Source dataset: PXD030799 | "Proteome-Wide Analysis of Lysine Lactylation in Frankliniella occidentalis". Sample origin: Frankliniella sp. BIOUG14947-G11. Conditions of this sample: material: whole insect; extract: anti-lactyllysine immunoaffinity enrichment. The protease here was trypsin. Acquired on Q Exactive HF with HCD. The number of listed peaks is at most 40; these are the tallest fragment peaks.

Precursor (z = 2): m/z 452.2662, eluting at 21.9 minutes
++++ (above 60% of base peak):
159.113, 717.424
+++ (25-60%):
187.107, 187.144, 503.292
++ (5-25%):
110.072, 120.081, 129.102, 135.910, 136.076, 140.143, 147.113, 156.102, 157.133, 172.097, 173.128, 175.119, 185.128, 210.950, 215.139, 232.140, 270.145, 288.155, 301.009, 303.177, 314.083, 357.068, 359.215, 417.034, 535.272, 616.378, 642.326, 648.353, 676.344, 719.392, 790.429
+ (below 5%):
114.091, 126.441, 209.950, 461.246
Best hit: SVTIK[+72.0211]AGR
Certainty: favoured
Fragment ions:
| m/z | ion |
|---|---|
| 717.424 | y6 |
| 159.113 | a2 |
| 503.292 | y4 |
| 187.144 | internal-TI-CO |
| 187.107 | b2 |
| 616.378 | y5 |
| 303.177 | y3 |
| 215.139 | internal-TI |
| 288.155 | b3 |
| 175.119 | y1 |
| 359.215 | y6++ |
| 270.145 | b3-H2O |
| 232.140 | y2 |